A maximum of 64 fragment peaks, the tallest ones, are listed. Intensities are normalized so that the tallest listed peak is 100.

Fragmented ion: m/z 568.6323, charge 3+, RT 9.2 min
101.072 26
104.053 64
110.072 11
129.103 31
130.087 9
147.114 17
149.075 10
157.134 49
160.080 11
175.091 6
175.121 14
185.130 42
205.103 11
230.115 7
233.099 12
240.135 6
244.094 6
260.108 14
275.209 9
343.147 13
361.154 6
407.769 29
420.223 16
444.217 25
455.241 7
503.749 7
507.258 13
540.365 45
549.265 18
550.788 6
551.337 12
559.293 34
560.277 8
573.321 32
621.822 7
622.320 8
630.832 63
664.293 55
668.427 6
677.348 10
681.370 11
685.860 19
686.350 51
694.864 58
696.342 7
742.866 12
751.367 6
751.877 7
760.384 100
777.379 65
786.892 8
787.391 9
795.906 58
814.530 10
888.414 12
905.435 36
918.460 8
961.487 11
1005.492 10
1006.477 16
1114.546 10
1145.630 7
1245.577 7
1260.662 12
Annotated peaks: 147.114 = y1 +K | 275.209 = y2 +K | 814.530 = y7 | 407.769 = y7^2 | 1145.630 = y10 +SED | 573.321 = y10^2 | 1260.662 = y11 +D | 630.832 = y11^2 | 694.864 = y12^2 +Q | 760.384 = y13^2 +M | 507.258 = y13^3 | 795.906 = y14^2 +A | 185.130 = b2 +LA | 129.103 = y1-H2O | 130.087 = y1-NH3 | 622.320 = y11-NH3^2 | 685.860 = y12-H2O^2 | 686.350 = y12-NH3^2 | 751.877 = y13-NH3^2 | 786.892 = y14-H2O^2 | 787.391 = y14-NH3^2 | 157.134 = a2 | 244.094 = int(QD) | 260.108 = int(MQ) | 101.072 = imm(Q) | 104.053 = imm(M)
Peptide candidates:
1) LAMQDSEDVRGVQKK, probability 0.99
Calculated mass: 1702.8672 Da | Bonds covered: 8 of 14 | Protein match: Aspartokinase (DEACI_0976, A0A8S0X0D5) | Protein positions: 278-292 | Observed mass: 1702.875 Da
Another precursor seems to contribute: MTQLDESSAR (2+, m/z 569.27): 175.121 = y1 | 233.099 = b2 | 361.154 = b3 | 420.223 = y4 | 549.265 = y5 | 664.293 = y6 | 777.379 = y7 | 905.435 = y8

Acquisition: Species of origin: Acididesulfobacillus acetoxydans. Conditions of this sample: strain: DSM 29876; material: cells; medium: anoxic basal medium with glycerol and yeast extract; time: mid-exponential phase; treatment: nitrate as electron acceptor (20 mM nitrate). The proteins had been digested by trypsin. Acquisition: HCD on Orbitrap Exploris 480.